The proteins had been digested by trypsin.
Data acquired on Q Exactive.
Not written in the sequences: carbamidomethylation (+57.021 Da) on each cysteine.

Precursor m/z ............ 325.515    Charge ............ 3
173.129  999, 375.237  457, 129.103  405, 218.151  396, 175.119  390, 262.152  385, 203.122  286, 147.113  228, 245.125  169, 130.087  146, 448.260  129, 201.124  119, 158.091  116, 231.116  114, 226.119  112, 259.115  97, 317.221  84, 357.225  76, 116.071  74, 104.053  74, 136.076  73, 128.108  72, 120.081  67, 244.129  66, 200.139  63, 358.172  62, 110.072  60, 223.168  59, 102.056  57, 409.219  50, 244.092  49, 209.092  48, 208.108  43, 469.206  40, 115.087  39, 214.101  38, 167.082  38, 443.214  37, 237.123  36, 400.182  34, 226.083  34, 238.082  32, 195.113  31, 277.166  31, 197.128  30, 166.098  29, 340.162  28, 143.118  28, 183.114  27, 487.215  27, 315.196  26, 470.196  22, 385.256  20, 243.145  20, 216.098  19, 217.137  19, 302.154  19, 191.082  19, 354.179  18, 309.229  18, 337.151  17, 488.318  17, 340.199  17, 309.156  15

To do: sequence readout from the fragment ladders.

Precursor m/z 325.515, charge 3+, neutral mass 973.523 Da.

y series, read from the C-terminus, starting from water plus a proton (19.018):
y1 175.119: +156.101 = R
y2 262.152: +87.033 = S
y3 375.237: +113.085 = L/I
y4 488.318: +113.081 = L/I
The whole peptide (MH+) lies 486.21 above the last y ion, matching an unassigned stretch

b series | from N-terminus | start H+ (1.007):
b2 244.129: +243.122 = a gap that fits D + K, or R + S (order open)
b3 358.172: +114.043 = N
b4 487.215: +129.043 = E

From these steps alone: [243.122]NELLSR. L is written for L/I.

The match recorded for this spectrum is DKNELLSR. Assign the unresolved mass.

243.122: DK, 243.122 by calculation
Whole peptide: calculated 973.519 Da, measured 973.523.

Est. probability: 98%
Fragment matches: imm E = 102.06; y1-NH3 = 158.09; y1 = 175.12; b2-H2O = 226.12; b2 = 244.13; y2-NH3 = 245.13; y2 = 262.15; b3-H2O = 340.16; y3-H2O = 357.23; b3 = 358.17; y3 = 375.24; b4-H2O = 469.21; b4 = 487.22; y4 = 488.32